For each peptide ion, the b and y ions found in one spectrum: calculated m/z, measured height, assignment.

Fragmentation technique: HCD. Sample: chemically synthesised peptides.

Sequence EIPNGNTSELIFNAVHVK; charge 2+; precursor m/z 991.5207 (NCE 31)
[243.134,5](b2) [246.181,10](y2) [383.240,54](y3)
[482.309,12](y4) [553.346,11](y5) [667.389,21](y6)
[764.910,5](y14(2+)) [813.374,15](b8) [814.457,53](y7)
[821.931,5](y15(2+)) [870.457,100](y16(2+)) [927.541,36](y8)
[1040.625,22](y9) [1169.668,21](y10) [1256.700,32](y11)
[1357.747,24](y12) [1471.790,10](y13) [1528.812,14](y14)
[1739.907,10](y16)

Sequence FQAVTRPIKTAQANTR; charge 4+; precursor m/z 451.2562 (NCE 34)
[175.119,46](y1) [276.134,38](b2) [276.167,8](y2)
[347.171,7](b3) [381.199,12](y7(2+)) [390.210,31](y3)
[445.246,18](y8(2+)) [452.928,7](y12(3+)) [461.247,100](y4)
[485.951,19](y13(3+)) [509.630,75](y14(3+)) [550.315,13](y10(2+))
[552.316,7](y15(3+)) [589.305,96](y5) [660.342,94](y6)
[671.385,7](b12(2+)) [678.889,82](y12(2+)) [728.423,46](y13(2+))
[761.390,85](y7) [763.942,20](y14(2+)) [889.485,14](y8)
[1099.622,8](y10)

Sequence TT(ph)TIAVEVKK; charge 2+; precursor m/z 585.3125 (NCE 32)
[147.113,23](y1) [275.208,25](y2) [283.069,7](b2)
[374.276,17](y3) [393.758,3](y7(2+)) [444.282,6](y8(2+))
[503.319,22](y4) [602.387,32](y5) [673.424,100](y6)
[786.508,43](y7) [887.556,27](y8)

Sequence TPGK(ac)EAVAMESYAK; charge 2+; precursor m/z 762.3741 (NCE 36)
[147.113,68](y1) [199.108,46](b2) [218.150,93](y2)
[256.129,24](b3) [381.213,61](y3) [426.235,61](b4)
[468.245,100](y4) [555.277,29](b5) [597.288,46](y5)
[626.314,13](b6) [711.850,44](y13(2+)) [725.383,28](b7)
[728.328,66](y6) [796.420,40](b8) [799.365,94](y7)
[898.434,57](y8) [927.460,9](b9) [969.471,81](y9)
[1098.514,85](y10) [1268.619,12](y11) [1325.641,47](y12)

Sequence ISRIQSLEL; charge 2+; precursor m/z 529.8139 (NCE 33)
[132.102,61](y1) [201.123,18](b2) [261.145,11](y2)
[299.687,5](b5(2+)) [343.203,16](b6(2+)) [357.224,16](b3)
[399.745,3](b7(2+)) [464.267,3](b8(2+)) [470.309,8](b4)
[598.367,43](b5) [685.399,100](b6) [798.483,96](b7)
[858.504,4](y7) [927.526,85](b8) [945.536,14](y8)